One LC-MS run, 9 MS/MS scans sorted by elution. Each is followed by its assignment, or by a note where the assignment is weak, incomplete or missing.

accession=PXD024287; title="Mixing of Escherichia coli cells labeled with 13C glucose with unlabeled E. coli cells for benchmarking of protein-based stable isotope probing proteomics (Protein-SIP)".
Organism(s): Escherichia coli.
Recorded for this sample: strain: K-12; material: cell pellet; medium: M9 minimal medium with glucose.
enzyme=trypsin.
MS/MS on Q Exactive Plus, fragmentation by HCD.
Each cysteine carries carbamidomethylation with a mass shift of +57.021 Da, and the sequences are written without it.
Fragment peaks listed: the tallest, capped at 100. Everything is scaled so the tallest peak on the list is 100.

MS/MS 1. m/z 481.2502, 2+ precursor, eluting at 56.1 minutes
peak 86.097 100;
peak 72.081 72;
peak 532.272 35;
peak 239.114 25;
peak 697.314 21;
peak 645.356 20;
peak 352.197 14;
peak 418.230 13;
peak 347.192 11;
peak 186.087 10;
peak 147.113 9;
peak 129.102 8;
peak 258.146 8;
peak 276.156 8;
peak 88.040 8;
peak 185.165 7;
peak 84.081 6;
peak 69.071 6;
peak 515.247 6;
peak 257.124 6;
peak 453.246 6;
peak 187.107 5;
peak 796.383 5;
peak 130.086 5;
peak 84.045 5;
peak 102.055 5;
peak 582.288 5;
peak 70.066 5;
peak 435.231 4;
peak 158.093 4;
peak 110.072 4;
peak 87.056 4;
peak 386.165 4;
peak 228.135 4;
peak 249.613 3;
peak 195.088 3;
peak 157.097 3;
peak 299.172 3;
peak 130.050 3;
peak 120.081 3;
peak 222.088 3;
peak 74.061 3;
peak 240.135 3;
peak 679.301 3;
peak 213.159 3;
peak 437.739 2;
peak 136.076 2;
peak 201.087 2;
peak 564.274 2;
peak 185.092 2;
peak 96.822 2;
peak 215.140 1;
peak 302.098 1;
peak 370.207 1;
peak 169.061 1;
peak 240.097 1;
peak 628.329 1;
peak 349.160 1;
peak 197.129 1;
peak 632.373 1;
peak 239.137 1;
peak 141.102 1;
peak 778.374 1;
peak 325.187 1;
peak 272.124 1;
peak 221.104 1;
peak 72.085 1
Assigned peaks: no assignments
Candidate: unidentified
Neutral mass: 960.486 Da
Some peaks fit a peptide that may have been co-isolated: THLTEDVINAAEK/3 at m/z 480.92, with 147.113 y(1), 239.114 b(2), 276.156 y(2), 347.192 y(3), 352.197 b(3), 418.230 y(4), 453.246 b(4), 532.272 y(5), 582.288 b(5), 645.356 y(6), 697.314 b(6), 796.383 b(7)

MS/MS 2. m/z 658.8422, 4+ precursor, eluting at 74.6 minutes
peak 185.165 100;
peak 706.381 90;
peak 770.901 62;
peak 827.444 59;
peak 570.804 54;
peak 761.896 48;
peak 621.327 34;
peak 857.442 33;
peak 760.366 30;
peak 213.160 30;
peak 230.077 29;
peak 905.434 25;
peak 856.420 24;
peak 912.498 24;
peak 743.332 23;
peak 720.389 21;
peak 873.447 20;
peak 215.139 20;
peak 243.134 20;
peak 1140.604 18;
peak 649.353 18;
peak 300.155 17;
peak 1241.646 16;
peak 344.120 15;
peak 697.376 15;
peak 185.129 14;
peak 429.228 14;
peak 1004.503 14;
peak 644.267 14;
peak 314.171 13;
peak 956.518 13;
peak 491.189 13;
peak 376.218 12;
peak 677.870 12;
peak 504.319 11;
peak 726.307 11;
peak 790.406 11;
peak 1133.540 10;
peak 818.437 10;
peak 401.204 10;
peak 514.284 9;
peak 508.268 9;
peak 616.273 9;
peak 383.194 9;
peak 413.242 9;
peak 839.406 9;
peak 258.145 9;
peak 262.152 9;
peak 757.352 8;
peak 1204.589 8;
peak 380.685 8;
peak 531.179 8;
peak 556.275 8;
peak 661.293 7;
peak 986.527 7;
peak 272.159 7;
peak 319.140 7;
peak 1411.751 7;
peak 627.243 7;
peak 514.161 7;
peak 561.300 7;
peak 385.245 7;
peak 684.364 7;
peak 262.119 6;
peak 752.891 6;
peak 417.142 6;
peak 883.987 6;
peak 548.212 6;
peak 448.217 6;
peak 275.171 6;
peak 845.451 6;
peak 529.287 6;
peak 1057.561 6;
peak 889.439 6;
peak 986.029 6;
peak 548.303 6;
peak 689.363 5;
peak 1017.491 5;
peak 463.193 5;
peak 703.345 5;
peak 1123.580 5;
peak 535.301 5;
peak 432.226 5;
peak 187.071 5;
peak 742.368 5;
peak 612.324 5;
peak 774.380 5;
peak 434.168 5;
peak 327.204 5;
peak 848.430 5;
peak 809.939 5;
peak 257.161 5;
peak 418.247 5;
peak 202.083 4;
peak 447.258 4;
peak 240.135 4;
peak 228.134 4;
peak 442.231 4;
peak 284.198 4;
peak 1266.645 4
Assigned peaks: no assignments
Candidate: unidentified
Neutral mass: 2631.340 Da
Some peaks fit a peptide that may have been co-isolated: IAEVDGNDPLFK/2 at m/z 659.34, with 185.129 b(2), 314.171 b(3), 413.242 b(4), 504.319 y(4), 790.406 y(7), 905.434 y(8), 1004.503 y(9), 1133.540 y(10), 1204.589 y(11)

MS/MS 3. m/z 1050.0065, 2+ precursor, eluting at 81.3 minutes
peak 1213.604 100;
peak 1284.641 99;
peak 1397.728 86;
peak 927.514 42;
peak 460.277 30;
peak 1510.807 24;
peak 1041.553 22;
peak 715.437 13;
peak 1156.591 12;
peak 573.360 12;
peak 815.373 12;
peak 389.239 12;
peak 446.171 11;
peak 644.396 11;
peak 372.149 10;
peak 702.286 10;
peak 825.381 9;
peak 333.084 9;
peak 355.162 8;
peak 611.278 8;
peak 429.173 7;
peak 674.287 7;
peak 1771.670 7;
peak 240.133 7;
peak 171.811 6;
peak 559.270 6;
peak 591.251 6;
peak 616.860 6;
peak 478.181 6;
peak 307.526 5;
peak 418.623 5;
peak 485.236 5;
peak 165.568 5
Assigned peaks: no assignments
Candidate: no reliable match
Neutral mass: 2097.998 Da

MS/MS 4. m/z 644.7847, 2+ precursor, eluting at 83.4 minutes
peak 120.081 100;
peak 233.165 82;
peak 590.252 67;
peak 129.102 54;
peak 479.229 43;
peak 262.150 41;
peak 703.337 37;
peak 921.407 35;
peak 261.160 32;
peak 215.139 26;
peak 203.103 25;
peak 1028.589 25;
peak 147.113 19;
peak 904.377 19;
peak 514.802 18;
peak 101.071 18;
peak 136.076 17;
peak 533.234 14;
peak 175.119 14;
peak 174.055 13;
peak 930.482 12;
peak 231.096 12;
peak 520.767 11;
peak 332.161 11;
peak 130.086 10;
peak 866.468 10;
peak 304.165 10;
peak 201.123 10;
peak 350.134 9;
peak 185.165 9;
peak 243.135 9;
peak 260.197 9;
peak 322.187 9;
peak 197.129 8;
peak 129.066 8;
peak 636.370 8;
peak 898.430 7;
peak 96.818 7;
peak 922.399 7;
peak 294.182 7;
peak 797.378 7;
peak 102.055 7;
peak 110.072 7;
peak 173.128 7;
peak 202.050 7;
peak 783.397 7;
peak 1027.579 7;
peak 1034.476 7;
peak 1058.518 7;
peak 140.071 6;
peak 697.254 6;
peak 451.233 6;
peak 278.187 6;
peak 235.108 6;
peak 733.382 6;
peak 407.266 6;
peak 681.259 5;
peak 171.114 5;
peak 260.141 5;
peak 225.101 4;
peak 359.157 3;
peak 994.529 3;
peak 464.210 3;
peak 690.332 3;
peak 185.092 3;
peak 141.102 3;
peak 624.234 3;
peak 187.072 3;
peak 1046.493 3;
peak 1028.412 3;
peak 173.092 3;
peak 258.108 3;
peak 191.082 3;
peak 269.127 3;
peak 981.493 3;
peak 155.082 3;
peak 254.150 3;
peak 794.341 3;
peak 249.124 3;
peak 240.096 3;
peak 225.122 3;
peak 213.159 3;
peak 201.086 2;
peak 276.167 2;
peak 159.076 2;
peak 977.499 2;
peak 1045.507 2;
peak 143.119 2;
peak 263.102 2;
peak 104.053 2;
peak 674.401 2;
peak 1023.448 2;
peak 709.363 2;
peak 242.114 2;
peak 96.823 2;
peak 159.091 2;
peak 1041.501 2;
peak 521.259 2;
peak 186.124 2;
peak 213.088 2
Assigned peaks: no assignments
Candidate: unidentified
Neutral mass: 1287.555 Da

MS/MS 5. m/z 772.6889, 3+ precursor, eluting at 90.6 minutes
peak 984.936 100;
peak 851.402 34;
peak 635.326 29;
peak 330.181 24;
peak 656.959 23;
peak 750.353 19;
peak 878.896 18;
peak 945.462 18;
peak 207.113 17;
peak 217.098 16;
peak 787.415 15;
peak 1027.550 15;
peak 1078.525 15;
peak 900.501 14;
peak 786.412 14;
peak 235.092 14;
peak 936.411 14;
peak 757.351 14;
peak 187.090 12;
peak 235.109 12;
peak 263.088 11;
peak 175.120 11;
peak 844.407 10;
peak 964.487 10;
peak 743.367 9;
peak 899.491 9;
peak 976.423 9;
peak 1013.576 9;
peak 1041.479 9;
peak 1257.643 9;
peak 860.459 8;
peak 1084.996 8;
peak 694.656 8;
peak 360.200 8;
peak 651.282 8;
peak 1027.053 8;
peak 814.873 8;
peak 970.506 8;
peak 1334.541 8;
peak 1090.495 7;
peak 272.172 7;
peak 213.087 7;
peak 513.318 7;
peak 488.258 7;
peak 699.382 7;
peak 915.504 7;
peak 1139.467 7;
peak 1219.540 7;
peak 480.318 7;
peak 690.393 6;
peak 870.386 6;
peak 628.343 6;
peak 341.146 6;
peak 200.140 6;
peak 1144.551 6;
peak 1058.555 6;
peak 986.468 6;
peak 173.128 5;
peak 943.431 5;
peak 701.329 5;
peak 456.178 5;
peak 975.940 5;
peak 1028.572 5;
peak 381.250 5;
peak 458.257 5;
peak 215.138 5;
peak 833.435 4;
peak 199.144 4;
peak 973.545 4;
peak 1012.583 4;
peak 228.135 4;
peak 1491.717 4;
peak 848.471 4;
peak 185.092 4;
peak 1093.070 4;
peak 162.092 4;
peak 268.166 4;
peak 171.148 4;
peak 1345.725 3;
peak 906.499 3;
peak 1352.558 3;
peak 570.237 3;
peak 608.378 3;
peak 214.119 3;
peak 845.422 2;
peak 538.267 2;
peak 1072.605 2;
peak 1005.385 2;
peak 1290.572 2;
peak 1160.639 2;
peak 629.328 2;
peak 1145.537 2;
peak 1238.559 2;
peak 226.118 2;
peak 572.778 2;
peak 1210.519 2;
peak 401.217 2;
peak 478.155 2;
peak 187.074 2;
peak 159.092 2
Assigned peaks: no assignments
Candidate: unknown
Neutral mass: 2315.045 Da

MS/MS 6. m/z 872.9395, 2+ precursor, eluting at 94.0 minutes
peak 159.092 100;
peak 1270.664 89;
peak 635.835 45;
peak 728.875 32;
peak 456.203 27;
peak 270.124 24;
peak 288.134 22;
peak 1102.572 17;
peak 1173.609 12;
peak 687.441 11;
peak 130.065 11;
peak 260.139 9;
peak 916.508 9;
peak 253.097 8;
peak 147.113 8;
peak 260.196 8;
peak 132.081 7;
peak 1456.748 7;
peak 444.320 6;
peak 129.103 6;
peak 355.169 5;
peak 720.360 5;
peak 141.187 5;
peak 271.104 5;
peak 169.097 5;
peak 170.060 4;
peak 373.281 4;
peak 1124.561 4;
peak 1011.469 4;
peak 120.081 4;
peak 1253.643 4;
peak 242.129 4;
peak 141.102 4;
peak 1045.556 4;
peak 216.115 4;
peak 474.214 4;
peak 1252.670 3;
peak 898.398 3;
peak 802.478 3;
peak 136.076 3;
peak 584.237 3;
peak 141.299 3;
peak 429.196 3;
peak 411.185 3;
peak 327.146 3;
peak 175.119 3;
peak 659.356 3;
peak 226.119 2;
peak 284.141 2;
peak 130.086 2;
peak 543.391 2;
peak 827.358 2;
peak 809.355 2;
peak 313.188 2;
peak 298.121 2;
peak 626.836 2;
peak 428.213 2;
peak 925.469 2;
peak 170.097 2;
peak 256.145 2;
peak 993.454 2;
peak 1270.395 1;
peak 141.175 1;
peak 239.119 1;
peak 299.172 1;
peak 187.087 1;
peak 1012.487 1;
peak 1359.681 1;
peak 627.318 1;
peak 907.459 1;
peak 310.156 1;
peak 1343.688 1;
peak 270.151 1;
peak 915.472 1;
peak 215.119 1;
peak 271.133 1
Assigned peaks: no assignments
Candidate: unidentified
Neutral mass: 1743.864 Da

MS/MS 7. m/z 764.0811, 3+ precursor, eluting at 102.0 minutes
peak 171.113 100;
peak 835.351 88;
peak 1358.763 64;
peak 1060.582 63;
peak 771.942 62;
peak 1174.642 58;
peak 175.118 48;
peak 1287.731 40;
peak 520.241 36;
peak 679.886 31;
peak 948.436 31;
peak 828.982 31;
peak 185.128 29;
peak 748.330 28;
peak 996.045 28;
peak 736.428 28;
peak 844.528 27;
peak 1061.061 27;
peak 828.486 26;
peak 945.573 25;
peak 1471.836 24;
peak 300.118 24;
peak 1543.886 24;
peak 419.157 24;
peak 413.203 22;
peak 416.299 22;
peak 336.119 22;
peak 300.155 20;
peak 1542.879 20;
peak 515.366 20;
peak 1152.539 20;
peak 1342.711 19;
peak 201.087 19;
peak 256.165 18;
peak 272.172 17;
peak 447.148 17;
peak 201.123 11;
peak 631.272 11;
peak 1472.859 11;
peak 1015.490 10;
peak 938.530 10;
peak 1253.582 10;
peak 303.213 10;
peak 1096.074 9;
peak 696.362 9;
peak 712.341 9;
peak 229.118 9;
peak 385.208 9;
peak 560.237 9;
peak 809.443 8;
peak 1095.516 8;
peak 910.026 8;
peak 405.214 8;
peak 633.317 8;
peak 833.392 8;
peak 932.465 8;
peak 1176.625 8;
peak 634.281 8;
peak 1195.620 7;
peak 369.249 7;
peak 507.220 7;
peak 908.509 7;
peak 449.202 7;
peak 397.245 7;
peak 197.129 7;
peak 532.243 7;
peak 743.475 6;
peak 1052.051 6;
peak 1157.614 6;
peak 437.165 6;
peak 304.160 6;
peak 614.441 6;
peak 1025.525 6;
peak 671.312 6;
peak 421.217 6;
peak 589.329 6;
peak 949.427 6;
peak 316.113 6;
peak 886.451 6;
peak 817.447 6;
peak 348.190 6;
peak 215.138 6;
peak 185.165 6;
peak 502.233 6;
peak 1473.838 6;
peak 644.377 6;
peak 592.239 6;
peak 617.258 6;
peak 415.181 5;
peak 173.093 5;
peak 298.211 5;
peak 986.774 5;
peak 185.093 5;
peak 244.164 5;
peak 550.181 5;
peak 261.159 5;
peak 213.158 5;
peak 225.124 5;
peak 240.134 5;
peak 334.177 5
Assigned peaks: no assignments
Candidate: not identified
Neutral mass: 2289.221 Da

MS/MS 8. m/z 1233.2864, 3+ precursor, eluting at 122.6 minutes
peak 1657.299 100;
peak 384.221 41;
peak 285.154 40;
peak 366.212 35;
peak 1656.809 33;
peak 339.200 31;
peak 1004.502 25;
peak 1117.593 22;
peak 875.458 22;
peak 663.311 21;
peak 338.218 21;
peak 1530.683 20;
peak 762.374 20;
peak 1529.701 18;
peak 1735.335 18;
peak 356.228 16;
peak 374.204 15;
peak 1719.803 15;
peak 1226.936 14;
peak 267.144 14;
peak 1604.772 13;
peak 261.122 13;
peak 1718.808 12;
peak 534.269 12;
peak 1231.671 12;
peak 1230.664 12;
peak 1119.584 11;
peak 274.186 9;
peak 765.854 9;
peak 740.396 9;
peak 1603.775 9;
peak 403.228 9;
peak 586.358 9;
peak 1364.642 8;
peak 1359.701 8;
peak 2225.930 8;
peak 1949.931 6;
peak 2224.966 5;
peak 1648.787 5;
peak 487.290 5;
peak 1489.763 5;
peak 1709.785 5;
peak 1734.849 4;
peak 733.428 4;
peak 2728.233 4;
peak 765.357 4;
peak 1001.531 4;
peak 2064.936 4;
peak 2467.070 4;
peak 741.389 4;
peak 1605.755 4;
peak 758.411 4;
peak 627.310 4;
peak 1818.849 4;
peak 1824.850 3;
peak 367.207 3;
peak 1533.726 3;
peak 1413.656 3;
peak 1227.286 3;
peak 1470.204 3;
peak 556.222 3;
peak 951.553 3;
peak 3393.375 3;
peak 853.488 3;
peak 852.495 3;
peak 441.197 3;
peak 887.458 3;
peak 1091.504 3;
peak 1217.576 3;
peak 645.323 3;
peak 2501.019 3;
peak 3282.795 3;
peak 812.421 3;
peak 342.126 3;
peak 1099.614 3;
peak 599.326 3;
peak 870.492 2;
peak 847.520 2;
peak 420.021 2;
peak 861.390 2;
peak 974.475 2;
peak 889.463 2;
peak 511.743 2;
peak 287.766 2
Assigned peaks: no assignments
Candidate: unknown
Neutral mass: 3696.837 Da

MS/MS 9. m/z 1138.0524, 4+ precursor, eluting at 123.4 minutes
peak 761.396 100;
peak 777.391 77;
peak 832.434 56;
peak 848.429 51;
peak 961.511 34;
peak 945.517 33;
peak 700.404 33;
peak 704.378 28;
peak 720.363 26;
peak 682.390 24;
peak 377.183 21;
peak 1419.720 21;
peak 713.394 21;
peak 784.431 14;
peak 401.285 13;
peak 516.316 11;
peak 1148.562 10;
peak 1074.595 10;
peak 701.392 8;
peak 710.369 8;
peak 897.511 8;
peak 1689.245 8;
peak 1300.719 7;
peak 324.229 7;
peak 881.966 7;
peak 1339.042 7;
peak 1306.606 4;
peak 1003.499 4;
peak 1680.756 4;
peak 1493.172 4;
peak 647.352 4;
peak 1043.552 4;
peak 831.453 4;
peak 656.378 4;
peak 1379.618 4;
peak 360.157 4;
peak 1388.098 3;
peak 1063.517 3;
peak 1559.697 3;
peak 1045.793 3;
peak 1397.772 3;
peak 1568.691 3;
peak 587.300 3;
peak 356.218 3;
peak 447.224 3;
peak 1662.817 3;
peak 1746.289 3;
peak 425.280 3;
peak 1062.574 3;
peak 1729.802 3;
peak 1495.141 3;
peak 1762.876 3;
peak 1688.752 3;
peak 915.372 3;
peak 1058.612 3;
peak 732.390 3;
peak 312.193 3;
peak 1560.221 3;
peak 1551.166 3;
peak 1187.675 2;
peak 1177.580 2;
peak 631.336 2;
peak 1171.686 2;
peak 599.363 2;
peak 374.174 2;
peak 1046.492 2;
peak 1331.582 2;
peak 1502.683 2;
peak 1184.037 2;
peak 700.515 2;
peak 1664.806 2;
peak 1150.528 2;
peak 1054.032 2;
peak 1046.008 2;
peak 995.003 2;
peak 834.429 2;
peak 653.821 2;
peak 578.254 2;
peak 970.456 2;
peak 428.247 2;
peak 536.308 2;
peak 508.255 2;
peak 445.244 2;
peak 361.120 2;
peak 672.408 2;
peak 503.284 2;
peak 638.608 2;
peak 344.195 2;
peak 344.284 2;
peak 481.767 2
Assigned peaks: no assignments
Candidate: no confident match
Neutral mass: 4548.180 Da